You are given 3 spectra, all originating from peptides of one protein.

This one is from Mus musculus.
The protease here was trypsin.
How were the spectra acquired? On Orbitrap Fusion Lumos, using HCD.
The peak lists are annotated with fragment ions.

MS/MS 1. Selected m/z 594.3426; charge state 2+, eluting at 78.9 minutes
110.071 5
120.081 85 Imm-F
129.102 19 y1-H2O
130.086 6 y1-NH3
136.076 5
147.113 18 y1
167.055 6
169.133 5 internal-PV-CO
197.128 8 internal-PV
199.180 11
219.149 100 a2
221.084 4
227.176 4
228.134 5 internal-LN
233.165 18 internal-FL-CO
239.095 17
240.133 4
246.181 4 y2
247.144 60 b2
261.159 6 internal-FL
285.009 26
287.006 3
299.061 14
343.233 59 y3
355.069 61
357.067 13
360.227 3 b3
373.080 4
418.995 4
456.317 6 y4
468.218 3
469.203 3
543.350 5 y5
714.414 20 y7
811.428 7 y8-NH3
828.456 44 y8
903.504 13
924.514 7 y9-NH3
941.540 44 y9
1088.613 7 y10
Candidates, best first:
#1 VFLNGNSLPVK - 99%

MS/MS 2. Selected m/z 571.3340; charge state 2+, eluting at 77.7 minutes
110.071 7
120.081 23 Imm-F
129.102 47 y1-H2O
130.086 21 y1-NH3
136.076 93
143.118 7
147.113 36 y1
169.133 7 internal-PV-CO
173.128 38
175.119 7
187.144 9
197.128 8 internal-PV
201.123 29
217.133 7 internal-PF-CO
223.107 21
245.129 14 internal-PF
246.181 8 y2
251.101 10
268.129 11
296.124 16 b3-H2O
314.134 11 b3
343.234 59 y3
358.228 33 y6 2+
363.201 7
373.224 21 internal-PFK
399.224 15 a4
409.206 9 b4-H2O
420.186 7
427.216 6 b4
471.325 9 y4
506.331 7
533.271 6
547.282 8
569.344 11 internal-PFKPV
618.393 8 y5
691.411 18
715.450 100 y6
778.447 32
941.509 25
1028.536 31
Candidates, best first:
#1 (pyro)-QTTLPFKPVK - 99%

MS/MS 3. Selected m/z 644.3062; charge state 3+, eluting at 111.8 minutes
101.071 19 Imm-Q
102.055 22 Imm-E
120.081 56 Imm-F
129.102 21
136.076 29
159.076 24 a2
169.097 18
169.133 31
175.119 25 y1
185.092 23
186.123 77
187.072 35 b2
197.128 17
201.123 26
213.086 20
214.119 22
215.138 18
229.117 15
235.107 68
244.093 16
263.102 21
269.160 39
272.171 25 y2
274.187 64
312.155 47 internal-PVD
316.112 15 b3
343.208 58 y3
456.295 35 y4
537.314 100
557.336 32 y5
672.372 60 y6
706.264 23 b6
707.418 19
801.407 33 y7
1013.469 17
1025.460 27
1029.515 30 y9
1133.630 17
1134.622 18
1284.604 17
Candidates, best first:
#1 GEEQDFPVDLEDTIAPR - 99%

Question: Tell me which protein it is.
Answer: DNA topoisomerase 2-alpha (Top2a, Q01320).